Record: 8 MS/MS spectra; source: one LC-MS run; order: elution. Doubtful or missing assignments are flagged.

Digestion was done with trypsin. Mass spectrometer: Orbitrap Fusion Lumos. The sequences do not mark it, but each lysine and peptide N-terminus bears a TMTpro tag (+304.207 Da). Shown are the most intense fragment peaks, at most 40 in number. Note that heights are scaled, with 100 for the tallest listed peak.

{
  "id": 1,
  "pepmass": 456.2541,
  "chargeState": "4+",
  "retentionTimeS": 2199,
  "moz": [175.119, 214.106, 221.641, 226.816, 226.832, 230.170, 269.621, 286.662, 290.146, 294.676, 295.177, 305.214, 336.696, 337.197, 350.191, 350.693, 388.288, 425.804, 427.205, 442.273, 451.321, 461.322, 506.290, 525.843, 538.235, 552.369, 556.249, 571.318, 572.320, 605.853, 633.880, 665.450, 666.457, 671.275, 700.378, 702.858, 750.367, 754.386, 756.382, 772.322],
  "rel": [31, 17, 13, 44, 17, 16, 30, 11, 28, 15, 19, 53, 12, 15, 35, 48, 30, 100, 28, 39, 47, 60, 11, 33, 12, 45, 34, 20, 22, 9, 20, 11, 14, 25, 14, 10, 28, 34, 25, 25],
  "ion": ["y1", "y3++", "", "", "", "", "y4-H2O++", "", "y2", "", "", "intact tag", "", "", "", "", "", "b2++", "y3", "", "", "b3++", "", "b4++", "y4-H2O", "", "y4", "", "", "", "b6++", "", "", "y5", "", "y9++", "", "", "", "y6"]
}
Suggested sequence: LKAETN(deam)EHDR, probability 99%
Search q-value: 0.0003
Residues the ladder does not order: none

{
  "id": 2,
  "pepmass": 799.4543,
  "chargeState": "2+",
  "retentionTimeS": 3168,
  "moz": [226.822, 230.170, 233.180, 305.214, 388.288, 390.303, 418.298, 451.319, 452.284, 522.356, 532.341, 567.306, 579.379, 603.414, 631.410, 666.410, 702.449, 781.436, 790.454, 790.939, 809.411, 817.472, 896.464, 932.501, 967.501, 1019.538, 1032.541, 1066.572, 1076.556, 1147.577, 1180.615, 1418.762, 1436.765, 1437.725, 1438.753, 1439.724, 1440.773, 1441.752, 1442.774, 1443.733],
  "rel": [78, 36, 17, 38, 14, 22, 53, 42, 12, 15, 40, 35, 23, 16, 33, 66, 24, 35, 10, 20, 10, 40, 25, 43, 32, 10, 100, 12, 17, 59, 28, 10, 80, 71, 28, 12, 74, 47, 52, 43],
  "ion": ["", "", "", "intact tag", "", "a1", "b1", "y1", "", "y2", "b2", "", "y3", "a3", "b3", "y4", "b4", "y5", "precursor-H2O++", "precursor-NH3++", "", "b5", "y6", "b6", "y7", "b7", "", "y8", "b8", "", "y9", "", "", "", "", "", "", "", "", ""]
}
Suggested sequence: LNVADN(deam)SGAK, probability 99%
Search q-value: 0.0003
Residues the ladder does not order: none

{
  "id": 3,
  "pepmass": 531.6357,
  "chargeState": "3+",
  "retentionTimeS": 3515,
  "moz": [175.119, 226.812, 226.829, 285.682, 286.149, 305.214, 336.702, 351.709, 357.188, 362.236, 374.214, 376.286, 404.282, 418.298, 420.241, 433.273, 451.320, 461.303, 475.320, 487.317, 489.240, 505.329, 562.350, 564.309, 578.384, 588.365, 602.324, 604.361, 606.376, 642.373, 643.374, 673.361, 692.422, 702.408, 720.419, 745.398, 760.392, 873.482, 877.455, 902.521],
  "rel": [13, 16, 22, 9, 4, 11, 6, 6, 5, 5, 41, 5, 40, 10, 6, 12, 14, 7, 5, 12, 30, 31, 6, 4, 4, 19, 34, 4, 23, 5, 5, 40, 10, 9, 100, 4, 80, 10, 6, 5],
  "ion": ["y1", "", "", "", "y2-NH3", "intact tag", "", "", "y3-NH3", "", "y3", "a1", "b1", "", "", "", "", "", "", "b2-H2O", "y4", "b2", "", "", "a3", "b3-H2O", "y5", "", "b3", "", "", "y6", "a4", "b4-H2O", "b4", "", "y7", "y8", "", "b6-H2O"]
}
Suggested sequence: VTTNISALN(deam)AQR, probability 50%; or VTTNISAIN(deam)AQR, probability 50%

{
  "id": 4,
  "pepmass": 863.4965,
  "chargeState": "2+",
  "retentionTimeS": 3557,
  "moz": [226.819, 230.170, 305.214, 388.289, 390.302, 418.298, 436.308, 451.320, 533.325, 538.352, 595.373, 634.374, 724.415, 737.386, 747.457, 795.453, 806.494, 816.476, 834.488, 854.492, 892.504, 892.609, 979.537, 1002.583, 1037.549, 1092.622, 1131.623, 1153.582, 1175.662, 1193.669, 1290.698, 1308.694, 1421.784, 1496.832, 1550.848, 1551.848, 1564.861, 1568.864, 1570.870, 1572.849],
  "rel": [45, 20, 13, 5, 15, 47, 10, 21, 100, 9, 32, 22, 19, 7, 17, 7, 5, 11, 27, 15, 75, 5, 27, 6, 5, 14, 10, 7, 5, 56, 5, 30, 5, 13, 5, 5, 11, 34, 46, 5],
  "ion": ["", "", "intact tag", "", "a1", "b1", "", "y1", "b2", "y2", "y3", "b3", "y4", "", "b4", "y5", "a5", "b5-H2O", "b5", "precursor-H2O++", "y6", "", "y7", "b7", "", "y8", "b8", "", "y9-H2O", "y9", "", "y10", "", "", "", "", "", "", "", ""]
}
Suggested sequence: LN(deam)TLSPAEGSK, probability 99%
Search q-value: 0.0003
Residues the ladder does not order: none

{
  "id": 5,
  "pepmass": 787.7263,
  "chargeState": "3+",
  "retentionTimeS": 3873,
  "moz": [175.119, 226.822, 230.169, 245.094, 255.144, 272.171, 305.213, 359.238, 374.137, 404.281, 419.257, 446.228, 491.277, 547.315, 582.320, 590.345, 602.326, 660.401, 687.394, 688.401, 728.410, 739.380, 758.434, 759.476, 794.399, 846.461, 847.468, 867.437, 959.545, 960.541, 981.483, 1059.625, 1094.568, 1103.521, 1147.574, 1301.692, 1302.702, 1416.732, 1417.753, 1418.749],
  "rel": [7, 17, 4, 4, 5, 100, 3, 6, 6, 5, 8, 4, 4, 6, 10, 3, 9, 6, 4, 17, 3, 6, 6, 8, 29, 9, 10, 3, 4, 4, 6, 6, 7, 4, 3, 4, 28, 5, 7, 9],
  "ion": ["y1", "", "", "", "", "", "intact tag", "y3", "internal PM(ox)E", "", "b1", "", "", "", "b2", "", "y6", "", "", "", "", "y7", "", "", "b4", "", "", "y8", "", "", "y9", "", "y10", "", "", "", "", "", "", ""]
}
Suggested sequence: NYPDPM(ox)EVLNQHGADALR via the M+1 peak, probability 98%
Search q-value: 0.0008
Residues the ladder does not order: P3-D4, P5-V8, G13-D15, A16-L17

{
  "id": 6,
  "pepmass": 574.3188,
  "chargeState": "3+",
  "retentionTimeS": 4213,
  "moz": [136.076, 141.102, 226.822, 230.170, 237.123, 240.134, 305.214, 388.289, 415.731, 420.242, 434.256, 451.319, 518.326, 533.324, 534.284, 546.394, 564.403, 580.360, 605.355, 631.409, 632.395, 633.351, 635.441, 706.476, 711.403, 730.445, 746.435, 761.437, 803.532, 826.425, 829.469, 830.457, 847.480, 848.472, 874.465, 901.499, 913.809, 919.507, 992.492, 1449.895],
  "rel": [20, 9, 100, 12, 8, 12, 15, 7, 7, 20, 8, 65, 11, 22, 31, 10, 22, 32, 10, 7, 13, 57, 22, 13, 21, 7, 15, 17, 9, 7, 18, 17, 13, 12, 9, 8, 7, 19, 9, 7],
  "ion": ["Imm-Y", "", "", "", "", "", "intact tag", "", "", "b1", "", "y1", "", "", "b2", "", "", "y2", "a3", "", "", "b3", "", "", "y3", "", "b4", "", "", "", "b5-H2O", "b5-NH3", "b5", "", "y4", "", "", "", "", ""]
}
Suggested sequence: N(deam)NVITYMEK, probability 95%
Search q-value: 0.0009
Residues the ladder does not order: none

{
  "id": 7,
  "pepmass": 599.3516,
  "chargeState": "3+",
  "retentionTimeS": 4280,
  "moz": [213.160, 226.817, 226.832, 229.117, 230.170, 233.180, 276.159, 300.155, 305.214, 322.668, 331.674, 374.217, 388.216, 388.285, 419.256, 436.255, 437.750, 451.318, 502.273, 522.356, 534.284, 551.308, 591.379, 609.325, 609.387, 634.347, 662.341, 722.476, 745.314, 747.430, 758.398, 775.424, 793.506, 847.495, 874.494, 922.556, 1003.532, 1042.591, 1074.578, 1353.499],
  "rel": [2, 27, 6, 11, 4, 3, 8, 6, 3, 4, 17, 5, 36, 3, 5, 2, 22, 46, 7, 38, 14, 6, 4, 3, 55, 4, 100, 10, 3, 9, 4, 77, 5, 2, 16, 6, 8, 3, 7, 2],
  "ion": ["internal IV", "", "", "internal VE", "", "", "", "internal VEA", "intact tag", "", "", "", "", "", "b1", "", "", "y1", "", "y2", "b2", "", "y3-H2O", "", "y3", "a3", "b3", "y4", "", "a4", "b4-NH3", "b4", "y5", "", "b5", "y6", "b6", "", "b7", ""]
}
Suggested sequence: NDQIVEALSAK, probability 99%
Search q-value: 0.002
Residues the ladder does not order: none

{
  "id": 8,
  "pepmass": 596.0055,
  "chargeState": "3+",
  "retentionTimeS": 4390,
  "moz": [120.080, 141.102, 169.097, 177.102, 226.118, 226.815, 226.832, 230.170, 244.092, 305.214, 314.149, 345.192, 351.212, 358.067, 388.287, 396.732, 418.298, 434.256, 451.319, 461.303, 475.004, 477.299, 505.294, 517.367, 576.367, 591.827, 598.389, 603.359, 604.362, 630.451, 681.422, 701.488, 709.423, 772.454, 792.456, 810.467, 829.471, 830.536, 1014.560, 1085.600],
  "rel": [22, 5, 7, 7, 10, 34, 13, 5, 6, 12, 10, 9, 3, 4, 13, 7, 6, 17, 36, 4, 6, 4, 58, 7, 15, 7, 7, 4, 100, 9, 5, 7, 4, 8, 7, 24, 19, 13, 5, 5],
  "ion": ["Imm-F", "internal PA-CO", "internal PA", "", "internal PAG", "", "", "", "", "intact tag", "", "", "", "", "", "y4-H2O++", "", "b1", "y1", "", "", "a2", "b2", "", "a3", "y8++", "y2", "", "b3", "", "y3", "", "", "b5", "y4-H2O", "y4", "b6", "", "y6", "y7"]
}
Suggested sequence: EAVPAGFET(-h2o)FK, probability 85%; or EAVPAGFE(-h2o)TFK, probability 5%
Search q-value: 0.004
Residues the ladder does not order: none